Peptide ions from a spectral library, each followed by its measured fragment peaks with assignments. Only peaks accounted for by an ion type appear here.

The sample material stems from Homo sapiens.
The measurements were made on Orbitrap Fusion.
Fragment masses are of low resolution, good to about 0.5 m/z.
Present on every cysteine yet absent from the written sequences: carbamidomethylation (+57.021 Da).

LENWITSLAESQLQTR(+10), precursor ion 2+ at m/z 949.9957
[
159.0 68 <imm. W>
185.1 105 <y1>
215.1 82 <a2>
243.1 175 <b2>
286.2 51 <y2>
357.2 302 <b3>
358.1 53 <b3 M+1>
396.2 37 <y3-H2O>
414.2 151 <y3>
415.2 38 <y3 M+1>
515.3 218 <a4>
526.2 55 <b4-NH3>
527.3 100 <y4>
543.2 142 <b4>
628.3 38 <a5>
639.4 50 <b5-NH3>
655.3 64 <y5>
656.4 66 <b5>
740.3 38 <b6-NH3>
742.4 207 <y6>
743.4 56 <y6 M+1>
871.5 204 <y7>
872.4 67 <y7 M+1>
942.4 519 <y8>
943.4 177 <y8 M+1>
1055.6 207 <y9>
1056.6 114 <y9 M+1>
1142.5 389 <y10>
1143.5 191 <y10 M+1>
1225.6 75 <y11-H2O>
1243.6 999 <y11>
1356.7 393 <y12>
1357.7 237 <y12 M+1>
1542.7 68 <y13>
1543.7 56 <y13 M+1>
]
Reliability: very strong

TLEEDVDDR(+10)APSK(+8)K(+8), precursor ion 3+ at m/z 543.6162
[
137.1 266 <y1-H2O>
155.1 117 <y1>
187.1 999 <a2>
215.1 161 <b2>
291.2 45 <y2>
414.3 91 <y7^2+>
471.8 28 <y8^2+>
475.3 45 <y4>
521.2 50 <y9^2+>
643.5 127 <y11^2+>
698.7 87 <y12-H2O^2+>
707.9 258 <y12^2+>
712.5 53 <y6>
764.5 28 <y13^2+>
827.5 68 <y7>
828.4 26 <y7 M+1>
942.5 79 <y8>
943.4 28 <y8 M+1>
1041.5 34 <y9>
1156.6 55 <y10>
1157.6 23 <y10 M+1>
]
Reliability: very strong